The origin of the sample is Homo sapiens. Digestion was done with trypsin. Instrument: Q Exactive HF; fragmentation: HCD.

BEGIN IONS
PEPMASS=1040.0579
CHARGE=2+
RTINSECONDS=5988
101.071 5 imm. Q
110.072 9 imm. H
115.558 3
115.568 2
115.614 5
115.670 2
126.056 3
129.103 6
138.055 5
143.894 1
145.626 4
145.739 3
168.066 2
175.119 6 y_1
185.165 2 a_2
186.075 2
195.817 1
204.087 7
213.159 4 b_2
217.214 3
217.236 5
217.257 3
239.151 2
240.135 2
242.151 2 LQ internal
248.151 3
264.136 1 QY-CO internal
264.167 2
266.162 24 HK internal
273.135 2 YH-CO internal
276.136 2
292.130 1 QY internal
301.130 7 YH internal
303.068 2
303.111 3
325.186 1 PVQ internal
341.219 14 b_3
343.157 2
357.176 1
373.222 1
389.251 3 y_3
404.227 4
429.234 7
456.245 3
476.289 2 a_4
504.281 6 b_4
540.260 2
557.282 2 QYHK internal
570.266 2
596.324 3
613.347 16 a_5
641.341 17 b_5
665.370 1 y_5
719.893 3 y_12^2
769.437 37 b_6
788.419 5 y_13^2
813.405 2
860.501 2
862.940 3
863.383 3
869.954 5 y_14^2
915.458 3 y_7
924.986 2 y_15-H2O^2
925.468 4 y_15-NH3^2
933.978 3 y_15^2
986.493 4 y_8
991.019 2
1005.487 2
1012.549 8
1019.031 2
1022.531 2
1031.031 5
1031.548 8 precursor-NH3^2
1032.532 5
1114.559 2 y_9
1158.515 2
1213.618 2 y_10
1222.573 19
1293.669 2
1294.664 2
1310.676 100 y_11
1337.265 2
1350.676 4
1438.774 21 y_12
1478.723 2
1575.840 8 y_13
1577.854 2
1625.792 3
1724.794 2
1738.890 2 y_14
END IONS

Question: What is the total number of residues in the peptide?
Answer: 17 residues in total.

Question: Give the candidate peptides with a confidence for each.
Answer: {"VLQYHKPVQASYFETLR": "99%"}